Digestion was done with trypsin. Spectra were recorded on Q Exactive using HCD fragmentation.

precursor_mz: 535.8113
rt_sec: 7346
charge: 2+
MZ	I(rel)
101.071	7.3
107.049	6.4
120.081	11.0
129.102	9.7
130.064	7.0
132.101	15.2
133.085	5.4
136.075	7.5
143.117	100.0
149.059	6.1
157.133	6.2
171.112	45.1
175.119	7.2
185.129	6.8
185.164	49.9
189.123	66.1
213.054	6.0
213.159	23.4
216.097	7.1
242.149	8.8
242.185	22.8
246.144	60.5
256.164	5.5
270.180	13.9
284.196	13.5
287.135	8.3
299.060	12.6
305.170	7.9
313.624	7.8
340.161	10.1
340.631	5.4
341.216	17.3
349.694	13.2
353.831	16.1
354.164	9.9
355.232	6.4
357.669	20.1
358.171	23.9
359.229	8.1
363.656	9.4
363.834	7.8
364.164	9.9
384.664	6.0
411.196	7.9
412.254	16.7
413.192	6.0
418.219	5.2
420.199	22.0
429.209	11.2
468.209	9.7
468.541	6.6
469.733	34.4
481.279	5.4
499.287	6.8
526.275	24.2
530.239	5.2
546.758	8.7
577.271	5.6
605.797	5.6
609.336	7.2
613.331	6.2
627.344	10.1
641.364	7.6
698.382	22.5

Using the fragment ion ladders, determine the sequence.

For precursor m/z 535.8113 and charge 2+: neutral mass 1069.608 Da.

Reading the b ions from the N-terminus, with a proton (1.007) as the start:
b1 171.112: +170.105 = L/I with the terminal +57.02
b2 270.180: +99.068 = V
b3 341.216: +71.036 = A
b4 412.254: +71.038 = A
b5 499.287: +87.033 = S
b6 627.344: +128.057 = Q
b7 698.382: +71.038 = A
Interval from the last b ion to the full peptide (MH+ less H2O): 354.22 = a gap (residues unknown)

These singly charged ions give only part of the sequence: (cam)-LVAASQA[354.22 Da]. Each L may be isoleucine.

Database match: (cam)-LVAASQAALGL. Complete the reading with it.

- ALGL: calculated 354.227, observed 354.22
Total: 1069.613 Da calculated, 1069.608 Da from the precursor.

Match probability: 0.90
Fragment annotation: a1 143.117 | y2 189.123 | b1 171.112 | AASQ internal 358.171 | a2 242.185 | b7 698.382 | b3 341.216 | b4 412.254 | y1 132.101 | b2 270.180 | y3-H2O 284.196 | b6 627.344 | VAA internal 242.149 | ASQ internal 287.135 | y7-H2O 641.364 | Imm-Q 101.071 | b6-H2O 609.336 | b5 499.287 | y4-H2O 355.232 | AAL internal 256.164 | b5-H2O 481.279